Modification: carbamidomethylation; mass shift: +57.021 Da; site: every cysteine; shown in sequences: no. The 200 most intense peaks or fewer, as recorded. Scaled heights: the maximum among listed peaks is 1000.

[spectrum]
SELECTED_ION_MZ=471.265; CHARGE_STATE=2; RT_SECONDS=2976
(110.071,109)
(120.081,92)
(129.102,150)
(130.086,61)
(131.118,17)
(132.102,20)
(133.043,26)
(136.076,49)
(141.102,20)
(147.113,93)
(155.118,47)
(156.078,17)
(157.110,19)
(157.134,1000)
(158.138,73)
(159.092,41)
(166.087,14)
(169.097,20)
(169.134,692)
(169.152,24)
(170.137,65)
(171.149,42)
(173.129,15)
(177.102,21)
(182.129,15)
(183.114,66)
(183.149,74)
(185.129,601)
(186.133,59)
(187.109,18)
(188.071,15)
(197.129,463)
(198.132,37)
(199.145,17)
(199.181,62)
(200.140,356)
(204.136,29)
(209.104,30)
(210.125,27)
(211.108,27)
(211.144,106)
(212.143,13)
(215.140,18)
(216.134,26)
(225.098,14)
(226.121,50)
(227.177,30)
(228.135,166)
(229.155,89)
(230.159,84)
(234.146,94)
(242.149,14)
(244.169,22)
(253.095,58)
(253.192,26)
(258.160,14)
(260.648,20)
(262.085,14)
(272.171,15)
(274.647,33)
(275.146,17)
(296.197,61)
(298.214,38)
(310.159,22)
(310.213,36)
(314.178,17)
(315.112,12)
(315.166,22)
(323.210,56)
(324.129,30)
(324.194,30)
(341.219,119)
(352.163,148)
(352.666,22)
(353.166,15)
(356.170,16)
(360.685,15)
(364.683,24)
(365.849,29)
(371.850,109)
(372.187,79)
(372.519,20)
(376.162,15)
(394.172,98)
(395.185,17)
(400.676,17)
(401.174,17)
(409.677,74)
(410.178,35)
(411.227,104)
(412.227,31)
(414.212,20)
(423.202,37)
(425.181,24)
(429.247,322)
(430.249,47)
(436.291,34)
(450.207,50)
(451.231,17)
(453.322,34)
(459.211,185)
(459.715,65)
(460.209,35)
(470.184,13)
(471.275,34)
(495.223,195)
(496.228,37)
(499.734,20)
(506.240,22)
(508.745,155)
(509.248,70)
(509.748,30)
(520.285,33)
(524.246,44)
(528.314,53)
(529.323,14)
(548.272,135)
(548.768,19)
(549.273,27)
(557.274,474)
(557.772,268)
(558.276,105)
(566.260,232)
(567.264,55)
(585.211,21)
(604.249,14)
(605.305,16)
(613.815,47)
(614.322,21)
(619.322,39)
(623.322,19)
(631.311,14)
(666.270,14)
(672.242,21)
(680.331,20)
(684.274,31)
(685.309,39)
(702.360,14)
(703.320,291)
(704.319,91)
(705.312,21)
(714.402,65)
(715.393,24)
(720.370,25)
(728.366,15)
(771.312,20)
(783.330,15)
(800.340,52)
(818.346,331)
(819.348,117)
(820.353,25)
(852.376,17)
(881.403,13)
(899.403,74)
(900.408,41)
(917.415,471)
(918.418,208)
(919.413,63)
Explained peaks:
| m/z | ion |
|---|---|
| 147.113 | y1 |
| 204.136 | y2 |
| 429.247 | y4 |
| 528.314 | y5 |
| 714.402 | y6 |
| 228.135 | b2 |
| 414.212 | b3 |
| 129.102 | y1-H2O |
| 130.086 | y1-NH3 |
| 187.109 | y2-NH3 |
| 315.166 | y3-NH3 |
| 210.125 | b2-H2O |
| 211.108 | b2-NH3 |
| 200.140 | a2 |
| 159.092 | imm W |
| 430.249 | y4 iso1 |
Match: NIWVPQGK
Chance of being right: 65%
Measured neutral mass: 940.515 Da

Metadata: Biological source: Danio rerio. Conditions of this sample: material: gut; genotype: wild type. Proteins were subjected to digestion with trypsin. Spectra from Orbitrap Exploris 480, fragmentation method HCD.